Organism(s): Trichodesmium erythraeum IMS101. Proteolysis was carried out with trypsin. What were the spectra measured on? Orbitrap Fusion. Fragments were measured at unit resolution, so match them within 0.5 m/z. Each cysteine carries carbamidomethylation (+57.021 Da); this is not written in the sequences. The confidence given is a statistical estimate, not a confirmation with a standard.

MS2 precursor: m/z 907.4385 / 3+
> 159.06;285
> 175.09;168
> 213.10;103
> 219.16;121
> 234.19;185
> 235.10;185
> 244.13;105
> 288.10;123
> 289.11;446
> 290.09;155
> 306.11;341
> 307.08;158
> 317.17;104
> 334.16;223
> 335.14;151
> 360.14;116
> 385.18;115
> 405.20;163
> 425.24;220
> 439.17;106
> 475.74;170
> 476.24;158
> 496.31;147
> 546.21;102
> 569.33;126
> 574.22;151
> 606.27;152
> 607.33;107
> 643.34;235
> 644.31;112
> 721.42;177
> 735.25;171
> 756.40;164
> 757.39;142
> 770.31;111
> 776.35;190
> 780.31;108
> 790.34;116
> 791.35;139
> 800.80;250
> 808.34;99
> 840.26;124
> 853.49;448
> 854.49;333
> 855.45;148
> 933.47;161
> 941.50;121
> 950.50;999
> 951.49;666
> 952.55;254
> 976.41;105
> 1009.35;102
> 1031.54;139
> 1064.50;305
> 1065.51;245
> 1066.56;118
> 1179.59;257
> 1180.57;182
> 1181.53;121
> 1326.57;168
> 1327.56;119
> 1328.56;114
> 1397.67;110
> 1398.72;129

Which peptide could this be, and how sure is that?
WFAADFSNQQQAFDNPPLFAHIR [very high, 99%]

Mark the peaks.
| m/z | ion |
|---|---|
| 175.09 | y1 |
| 288.10 | y2 |
| 425.24 | y3 |
| 213.10 | y3^2 |
| 496.31 | y4 |
| 643.34 | y5 |
| 756.40 | y6 |
| 853.49 | y7 |
| 950.50 | y8 |
| 475.74 | y8^2 |
| 1064.50 | y9 |
| 1179.59 | y10 |
| 1326.57 | y11 |
| 1397.67 | y12 |
| 334.16 | b2 |
| 405.20 | b3 |
| 476.24 | b4 |
| 933.47 | y8-NH3 |
| 306.11 | a2 |
| 159.06 | immonium W |
| 644.31 | y5 13C |
| 951.49 | y8 13C |
| 1180.57 | y10 13C |
| 1327.56 | y11 13C |